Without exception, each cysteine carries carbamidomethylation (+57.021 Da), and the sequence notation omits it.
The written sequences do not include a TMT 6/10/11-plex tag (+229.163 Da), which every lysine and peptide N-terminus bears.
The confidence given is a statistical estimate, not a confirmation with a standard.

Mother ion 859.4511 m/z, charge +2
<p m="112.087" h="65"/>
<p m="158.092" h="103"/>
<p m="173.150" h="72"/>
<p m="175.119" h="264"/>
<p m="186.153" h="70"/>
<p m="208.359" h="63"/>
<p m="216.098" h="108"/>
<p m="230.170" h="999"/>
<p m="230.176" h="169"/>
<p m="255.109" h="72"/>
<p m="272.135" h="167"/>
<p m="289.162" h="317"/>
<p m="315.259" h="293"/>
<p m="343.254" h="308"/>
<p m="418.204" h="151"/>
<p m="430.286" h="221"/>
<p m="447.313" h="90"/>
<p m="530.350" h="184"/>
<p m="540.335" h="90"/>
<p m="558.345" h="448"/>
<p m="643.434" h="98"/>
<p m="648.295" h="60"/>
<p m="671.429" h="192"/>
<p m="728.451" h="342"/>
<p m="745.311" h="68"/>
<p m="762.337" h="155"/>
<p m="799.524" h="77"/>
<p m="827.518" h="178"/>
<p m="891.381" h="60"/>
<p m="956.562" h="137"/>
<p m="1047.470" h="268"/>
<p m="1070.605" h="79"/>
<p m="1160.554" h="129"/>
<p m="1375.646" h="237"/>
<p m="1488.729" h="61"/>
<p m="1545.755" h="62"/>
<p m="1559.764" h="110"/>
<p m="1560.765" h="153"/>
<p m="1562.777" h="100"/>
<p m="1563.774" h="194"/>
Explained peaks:
175.119  y1
289.162  y2
418.204  y3
648.295  y5
762.337  y6
891.381  y7
1047.470  y9
1160.554  y10
1375.646  y12
343.254  b1
430.286  b2
558.345  b3
671.429  b4
728.451  b5
827.518  b6
956.562  b7
1070.605  b8
158.092  y1-NH3
272.135  y2-NH3
745.311  y6-NH3
540.335  b3-H2O
315.259  a1
530.350  a3
643.434  a4
799.524  a6
216.098  internal SQ
112.087  imm. R-NH3
230.170  cleaved tag
Best hit: LSQIGVENTEENR
Assignment confidence: 99%
Mods: only the fixed ones | Theoretical neutral mass: 1716.8845 Da | Precursor error: +1.8 ppm | Bond coverage: 11 of 12 | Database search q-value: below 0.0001 | Protein match: Fructose-bisphosphate aldolase C (ALDOC, P09972) | Protein's organism: Homo sapiens | Neutral mass: 1716.888 Da

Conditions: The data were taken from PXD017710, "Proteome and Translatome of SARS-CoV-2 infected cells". The sample material stems from Homo sapiens. Recorded for this sample: run type: fraction series; material: cells; fraction: 2. Enzyme used for proteolysis: trypsin. Acquisition: HCD on Q Exactive HF.